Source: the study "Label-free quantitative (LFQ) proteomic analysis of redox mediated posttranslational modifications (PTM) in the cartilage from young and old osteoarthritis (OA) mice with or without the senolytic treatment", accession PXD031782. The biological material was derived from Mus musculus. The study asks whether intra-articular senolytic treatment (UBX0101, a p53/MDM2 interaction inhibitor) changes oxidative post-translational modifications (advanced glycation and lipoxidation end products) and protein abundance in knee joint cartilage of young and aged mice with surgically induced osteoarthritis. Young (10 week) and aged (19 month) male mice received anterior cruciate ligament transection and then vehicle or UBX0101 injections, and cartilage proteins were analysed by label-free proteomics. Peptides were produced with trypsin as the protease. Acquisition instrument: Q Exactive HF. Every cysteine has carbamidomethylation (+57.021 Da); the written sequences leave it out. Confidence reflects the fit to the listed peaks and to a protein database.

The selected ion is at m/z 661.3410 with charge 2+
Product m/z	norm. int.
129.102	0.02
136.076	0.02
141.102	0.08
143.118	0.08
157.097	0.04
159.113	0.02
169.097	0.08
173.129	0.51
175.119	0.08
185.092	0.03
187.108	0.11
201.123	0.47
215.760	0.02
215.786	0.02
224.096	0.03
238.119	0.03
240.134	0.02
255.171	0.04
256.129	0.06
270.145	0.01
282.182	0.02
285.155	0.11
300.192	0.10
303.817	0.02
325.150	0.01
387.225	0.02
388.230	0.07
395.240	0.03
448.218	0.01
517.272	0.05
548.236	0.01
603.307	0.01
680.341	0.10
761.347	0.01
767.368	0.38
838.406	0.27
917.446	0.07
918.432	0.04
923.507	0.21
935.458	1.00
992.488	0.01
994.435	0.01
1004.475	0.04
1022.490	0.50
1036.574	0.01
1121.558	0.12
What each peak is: 136.076 [Imm-Y], 141.102 [internal PA-CO], 157.097 [internal SP-CO], 159.113 [internal VS-CO], 169.097 [internal PA], 173.129 [a2], 175.119 [y1], 185.092 [internal SP], 187.108 [internal VS], 201.123 [b2], 238.119 [internal SPA-H2O], 256.129 [internal SPA], 282.182 [b3-H2O], 300.192 [b3], 387.225 [b4], 388.230 [y3], 517.272 [y4], 548.236 [internal PASYE], 680.341 [y5], 767.368 [y6], 838.406 [y7], 917.446 [y8-H2O], 918.432 [y8-NH3], 935.458 [y8], 1004.475 [y9-H2O], 1022.490 [y9], 1121.558 [y10]
Assignment: SLVSPASYENVR, almost certain
Mods: none; Elemental formula: C57H92N16O20; Precursor mass error: +0.1 ppm; Backbone bonds with an ion: 9 of 11; Protein: Ras-related C3 botulinum toxin substrate 2 (Rac2, Q05144); Organism: Mus musculus; Measured neutral mass: 1320.667 Da; Cleavage: one end was not made by the enzyme